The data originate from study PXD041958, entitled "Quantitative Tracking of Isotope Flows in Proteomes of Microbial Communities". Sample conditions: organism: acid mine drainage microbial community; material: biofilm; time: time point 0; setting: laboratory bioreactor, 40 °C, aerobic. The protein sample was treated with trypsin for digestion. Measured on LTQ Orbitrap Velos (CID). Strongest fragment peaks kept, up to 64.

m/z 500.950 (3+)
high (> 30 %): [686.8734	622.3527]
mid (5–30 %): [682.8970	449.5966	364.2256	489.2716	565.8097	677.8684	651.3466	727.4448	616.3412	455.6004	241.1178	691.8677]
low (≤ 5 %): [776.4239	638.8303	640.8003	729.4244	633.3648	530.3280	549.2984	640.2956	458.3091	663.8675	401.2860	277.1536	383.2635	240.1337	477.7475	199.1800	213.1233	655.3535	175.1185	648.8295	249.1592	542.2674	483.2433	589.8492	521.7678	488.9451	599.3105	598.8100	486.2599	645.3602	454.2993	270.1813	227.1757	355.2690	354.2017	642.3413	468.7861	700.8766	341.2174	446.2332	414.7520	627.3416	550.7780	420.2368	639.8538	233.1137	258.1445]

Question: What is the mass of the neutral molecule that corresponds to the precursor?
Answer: 1499.828 Da, obtained as 3 × (m/z − 1.00728).

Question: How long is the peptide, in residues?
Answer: The peptide is 12 residues long.

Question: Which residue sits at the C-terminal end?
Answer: Arginine, written R.

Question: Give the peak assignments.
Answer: 175.1185 y(1), 199.1800 LI-CO internal, 227.1757 LI internal, 240.1337 b(2)-H2O, 241.1178 b(2)-NH3, 258.1445 b(2), 354.2017 b(3)-NH3, 401.2860 y(3), 420.2368 b(7)-NH3 2+, 477.7475 b(8)-NH3 2+, 483.2433 b(4)-NH3, 486.2599 b(8) 2+, 530.3280 y(4), 542.2674 b(9)-NH3 2+, 550.7780 b(9) 2+, 565.8097 y(9) 2+, 598.8100 b(10)-NH3 2+, 599.3105 b(10)-NH3 2+ M+1, 622.3527 y(10) 2+, 627.3416 y(5)-H2O, 645.3602 y(5), 655.3535 b(11)-NH3 2+, 663.8675 b(11) 2+, 677.8684 y(11)-H2O 2+, 686.8734 y(11) 2+

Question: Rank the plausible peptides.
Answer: KEIQ[Deamidated]SLRDELIR (confident, 98%)

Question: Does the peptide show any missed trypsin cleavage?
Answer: 2 missed: after K1 and R7.

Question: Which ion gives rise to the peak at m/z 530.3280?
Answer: That peak, m/z 530.3280, is y(4): the last 4 residues (ELIR), charge 1+.